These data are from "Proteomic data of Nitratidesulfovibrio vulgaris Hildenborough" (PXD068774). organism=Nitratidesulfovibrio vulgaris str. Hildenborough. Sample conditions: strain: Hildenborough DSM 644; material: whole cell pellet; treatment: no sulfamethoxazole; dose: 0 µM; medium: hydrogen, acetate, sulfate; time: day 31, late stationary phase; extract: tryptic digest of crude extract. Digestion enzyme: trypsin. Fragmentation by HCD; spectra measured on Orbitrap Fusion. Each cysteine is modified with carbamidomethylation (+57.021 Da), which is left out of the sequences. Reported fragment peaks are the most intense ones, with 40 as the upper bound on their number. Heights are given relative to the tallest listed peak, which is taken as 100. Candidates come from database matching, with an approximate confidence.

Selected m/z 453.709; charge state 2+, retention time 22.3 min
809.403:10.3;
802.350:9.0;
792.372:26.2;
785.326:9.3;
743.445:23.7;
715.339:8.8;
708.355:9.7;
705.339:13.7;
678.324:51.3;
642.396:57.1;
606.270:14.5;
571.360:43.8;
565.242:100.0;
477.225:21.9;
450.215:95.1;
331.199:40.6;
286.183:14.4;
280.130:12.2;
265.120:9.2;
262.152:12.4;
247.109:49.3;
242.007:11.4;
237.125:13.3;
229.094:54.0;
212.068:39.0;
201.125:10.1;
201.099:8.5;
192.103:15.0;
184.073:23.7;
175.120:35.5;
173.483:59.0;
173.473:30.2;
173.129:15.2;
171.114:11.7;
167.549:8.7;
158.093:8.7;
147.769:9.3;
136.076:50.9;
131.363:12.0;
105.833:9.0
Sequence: NNIDGMSR (prob. 0.99)
Formula: C34H59N13O14S
Calculated mass: 905.4025 Da
Explained intensity: 41%
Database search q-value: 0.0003
Protein match: Methyl-accepting chemotaxis protein, putative (DVU_2309, Q729P1)
Residues: 592-599
Taxon: Nitratidesulfovibrio vulgaris
Measured neutral mass: 905.403 Da
Annotated peaks: 158.093 [y1-NH3], 175.120 [y1], 201.099 [a2], 212.068 [b2-NH3], 229.094 [b2], 262.152 [y2], 450.215 [y4], 565.242 [y5], 678.324 [y6], 792.372 [y7]